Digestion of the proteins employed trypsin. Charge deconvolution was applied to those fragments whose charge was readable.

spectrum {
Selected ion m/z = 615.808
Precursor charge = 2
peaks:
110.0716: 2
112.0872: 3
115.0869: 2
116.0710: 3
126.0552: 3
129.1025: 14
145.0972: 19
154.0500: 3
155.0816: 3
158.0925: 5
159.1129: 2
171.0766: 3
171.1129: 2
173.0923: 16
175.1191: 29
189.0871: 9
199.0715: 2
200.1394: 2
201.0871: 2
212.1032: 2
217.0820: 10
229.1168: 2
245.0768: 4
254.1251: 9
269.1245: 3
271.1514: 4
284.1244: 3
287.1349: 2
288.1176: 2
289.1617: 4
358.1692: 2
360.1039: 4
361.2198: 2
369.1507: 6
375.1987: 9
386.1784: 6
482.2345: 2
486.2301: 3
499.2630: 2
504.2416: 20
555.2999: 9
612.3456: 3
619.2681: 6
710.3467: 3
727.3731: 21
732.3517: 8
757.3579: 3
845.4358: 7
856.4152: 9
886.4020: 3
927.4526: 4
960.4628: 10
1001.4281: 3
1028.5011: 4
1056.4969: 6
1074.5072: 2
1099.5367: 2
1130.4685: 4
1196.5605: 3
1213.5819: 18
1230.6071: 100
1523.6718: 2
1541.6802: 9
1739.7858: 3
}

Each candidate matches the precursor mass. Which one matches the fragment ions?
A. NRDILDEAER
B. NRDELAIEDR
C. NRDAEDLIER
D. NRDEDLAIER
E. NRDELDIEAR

It's A: NRDILDEAER.

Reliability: very high, 99%
Fragment assignments: 1230.6071 (prec); 175.1191 (y1); 727.3731 (b6); 504.2416 (y4); 960.4628 (y8); 856.4152 (b7); 254.1251 (b2-NH3); 375.1987 (y3); 732.3517 (y6); 845.4358 (y7); 386.1784 (b3); 1056.4969 (b9); 369.1507 (b3-NH3); 619.2681 (y5); 158.0925 (y1-NH3); 927.4526 (b8); 1028.5011 (a9); 271.1514 (b2); 612.3456 (b5); 710.3467 (b6-NH3); 112.0872 (imm(R-NH3)); 486.2301 (y4-H2O); 287.1349 (y2-NH3); 358.1692 (y3-NH3); 1099.5367 (y9-NH3); 482.2345 (b4-NH3); 499.2630 (b4)